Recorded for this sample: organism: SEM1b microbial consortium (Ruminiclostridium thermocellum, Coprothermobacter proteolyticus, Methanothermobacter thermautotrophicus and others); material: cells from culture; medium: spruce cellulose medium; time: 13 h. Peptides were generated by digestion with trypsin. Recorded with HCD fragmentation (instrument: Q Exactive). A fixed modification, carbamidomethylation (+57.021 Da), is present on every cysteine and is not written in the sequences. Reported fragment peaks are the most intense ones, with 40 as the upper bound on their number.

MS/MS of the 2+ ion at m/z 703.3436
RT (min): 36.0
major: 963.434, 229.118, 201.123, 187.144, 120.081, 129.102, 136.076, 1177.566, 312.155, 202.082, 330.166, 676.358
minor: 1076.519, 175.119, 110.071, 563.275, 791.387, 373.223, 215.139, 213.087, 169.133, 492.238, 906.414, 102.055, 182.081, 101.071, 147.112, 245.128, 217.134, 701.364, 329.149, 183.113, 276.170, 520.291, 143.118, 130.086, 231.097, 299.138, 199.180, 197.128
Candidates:
* VETIGDDIAWMR - confident, 99%
Elemental formula: C61H96N16O20S
Theoretical neutral mass: 1404.6708 Da
Precursor mass error: +1.3 ppm
Explained intensity: 65%
Bond coverage: 9 of 11
Protein: Phosphoenolpyruvate carboxykinase [GTP] (pckG, A3DJE3)
Residues: 285-296
Organism: Acetivibrio thermocellus
Residues whose order the peaks leave open: V1-E2, W10-M11
Annotated peaks: 963.43: y8 | 229.12: b2 | 201.12: a2 | 187.14: int TI-CO | 1177.57: y10 | 312.16: b3-H2O | 330.17: b3 | 676.36: y5 | 1076.52: y9 | 175.12: y1 | 563.28: y4 | 791.39: y6 | 215.14: int TI | 213.09: int ET-H2O | 492.24: y3 | 906.41: y7 | 102.06: immonium E | 231.10: int ET | 197.13: int TI-H2O